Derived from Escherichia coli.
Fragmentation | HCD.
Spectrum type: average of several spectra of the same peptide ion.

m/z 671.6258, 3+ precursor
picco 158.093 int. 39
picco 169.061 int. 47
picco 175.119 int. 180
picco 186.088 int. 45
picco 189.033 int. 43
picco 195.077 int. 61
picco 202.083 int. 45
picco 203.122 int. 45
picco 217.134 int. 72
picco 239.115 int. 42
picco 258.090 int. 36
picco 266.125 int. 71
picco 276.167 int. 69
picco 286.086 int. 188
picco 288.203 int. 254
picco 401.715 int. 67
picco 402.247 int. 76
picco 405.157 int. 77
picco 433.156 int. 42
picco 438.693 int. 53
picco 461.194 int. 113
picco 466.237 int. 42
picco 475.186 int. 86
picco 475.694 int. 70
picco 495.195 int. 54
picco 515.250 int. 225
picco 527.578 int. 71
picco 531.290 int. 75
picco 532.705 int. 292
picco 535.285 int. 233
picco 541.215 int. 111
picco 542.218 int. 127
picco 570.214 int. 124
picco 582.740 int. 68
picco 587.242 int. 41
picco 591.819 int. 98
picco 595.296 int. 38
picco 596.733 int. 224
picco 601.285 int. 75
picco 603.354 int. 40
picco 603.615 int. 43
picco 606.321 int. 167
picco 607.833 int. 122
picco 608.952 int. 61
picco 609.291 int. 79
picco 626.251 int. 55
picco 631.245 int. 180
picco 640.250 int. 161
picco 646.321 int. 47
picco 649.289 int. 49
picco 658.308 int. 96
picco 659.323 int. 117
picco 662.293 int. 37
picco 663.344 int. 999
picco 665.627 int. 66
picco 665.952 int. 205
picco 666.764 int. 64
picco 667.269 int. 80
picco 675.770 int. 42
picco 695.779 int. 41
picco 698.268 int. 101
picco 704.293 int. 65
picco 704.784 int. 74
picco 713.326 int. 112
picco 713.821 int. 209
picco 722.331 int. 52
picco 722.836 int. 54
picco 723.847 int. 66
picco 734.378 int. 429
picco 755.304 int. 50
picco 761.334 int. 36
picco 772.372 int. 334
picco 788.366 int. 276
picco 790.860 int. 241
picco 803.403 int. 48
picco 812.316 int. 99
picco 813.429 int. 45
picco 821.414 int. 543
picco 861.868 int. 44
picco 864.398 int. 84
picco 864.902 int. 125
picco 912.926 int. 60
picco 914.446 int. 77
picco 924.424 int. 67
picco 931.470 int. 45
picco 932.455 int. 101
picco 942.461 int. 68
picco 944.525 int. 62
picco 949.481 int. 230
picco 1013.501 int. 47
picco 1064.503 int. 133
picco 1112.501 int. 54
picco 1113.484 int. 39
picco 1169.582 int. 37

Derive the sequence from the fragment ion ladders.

The precursor appears at m/z 671.6258 with charge 3+; its neutral mass is 2011.856 Da.

y ions: C-terminus first, starting mass water plus a proton (19.018):
y1 175.119: +156.101 = R
y2 276.167: +101.048 = T
y? 535.285: +259.118 = perhaps C + R, or K + M, or M + Q (order unknown)
y? 606.321: +71.036 = A
y? 663.344: +57.023 = G
y? 734.378: +71.034 = A
y? 821.414: +87.036 = S
y? 949.481: +128.067 = Q
y? 1064.503: +115.022 = D
From the end of the y ladder to the whole peptide (MH+): 948.36 = an open gap

With a proton (1.007) as the starting point, the b ladder from the N-terminus reads:
b1 189.033: +188.026 = C(+57.02) with the terminal +27.99
b2 286.086: +97.053 = P
b3 433.156: +147.070 = F
b4 570.214: +137.058 = H
b5 698.268: +128.054 = Q
b? 812.316: +114.048 = perhaps N, or G + G

Joining the ladders at b 812.316 and y 1064.503: 137.05 = H

What the steps support is (+27.99)-C(+57.02)PFHQ[gap 114.048]HDQSAGA[gap 259.118]TR; they leave the rest open.

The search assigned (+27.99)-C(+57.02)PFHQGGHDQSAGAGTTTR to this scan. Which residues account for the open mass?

114.048: GG, 114.043 by calculation
259.118: GTT, 259.117 by calculation
Total: 2011.855 Da calculated, 2011.856 Da from the precursor.

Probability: 0.99
Annotated peaks: 158.09: y(1)-NH3, 175.12: y(1), 186.09: int QG, 189.03: b(1), 258.09: a(2), 266.13: int HQ, 276.17: y(2), 286.09: b(2), 405.16: a(3), 433.16: b(3), 466.24: y(10)-H2O++, 475.19: b(8)++, 475.69: b(8)++ iso1, 527.58: y(16)+++, 532.71: b(9)++, 535.29: y(5), 542.22: a(4), 570.21: b(4), 596.73: b(10)++, 601.29: y(12)++, 606.32: y(6), 608.95: y(18)+++, 609.29: y(18)+++ iso1, 631.25: b(11)-H2O++, 640.25: b(11)++, 646.32: y(7)-NH3, 658.31: y(14)++, 663.34: y(7), 665.63: precursor-H2O+++, 665.95: precursor-NH3+++, 666.76: b(12)-H2O++, 667.27: b(12)-H2O++ iso1, 675.77: b(12)++, 698.27: b(5), 713.33: y(15)-H2O++, 713.82: y(15)-NH3++, 722.33: y(15)++, 722.84: y(15)++ iso1, 734.38: y(8), 790.86: y(16)++, 803.40: y(9)-H2O, 812.32: b(7), 821.41: y(9), 864.40: y(17)++, 864.90: y(17)++ iso1, 912.93: y(18)++, 931.47: y(10)-H2O, 932.46: y(10)-NH3, 949.48: y(10), 1064.50: y(11)